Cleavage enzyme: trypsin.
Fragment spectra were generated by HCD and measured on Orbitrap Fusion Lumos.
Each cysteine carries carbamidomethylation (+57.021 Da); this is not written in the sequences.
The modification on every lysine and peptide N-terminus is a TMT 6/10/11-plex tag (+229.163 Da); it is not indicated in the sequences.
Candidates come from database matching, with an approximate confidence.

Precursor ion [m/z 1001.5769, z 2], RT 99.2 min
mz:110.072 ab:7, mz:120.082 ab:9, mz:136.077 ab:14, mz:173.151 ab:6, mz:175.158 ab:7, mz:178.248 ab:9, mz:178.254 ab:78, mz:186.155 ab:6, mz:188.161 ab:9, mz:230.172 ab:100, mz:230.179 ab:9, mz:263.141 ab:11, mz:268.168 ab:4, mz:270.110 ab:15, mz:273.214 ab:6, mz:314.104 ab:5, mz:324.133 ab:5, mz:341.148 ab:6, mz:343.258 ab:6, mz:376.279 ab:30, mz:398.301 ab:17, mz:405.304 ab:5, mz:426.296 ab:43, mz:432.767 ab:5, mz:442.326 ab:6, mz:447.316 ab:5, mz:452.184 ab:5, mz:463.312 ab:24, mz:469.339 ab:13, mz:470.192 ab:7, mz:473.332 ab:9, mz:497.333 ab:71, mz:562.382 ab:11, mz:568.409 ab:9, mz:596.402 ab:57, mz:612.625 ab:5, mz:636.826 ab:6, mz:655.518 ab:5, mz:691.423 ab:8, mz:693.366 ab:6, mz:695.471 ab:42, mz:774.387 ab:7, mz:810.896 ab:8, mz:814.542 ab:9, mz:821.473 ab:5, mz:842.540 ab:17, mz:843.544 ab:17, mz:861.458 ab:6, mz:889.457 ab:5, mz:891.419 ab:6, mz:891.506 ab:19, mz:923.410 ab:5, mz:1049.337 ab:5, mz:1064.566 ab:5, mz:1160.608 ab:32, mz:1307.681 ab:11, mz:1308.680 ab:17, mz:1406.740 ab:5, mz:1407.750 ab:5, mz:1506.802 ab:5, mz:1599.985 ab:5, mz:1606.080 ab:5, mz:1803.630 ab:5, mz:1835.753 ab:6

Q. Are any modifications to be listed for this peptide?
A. No modifications to list.

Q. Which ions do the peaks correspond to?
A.
y_1: 376.28
y_2: 463.31
y_3: 562.38
y_4: 691.42
y_6: 891.51
y_9: 1160.61
y_10: 1307.68
y_11: 1406.74
b_2: 426.30
b_3: 497.33
b_4: 596.40
b_5: 695.47
b_6: 842.54
a_2: 398.30
a_3: 469.34
a_4: 568.41
a_6: 814.54
internal PGD: 270.11
internal PGDA: 341.15
internal PGDAE: 470.19
immonium F: 120.08
cleaved tag: 230.17
b_6 M+1: 843.54
y_10 M+1: 1308.68
y_11 M+1: 1407.75

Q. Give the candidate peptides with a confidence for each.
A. PVAVVFPGDAEEVSK
Confidence: 0.99
Lower-ranked matches: none

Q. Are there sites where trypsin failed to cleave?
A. None present.

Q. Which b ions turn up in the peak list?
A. b2, b3, b4, b5 and b6.

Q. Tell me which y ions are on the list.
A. y1, y2, y3, y4, y6, y9, y10 and y11.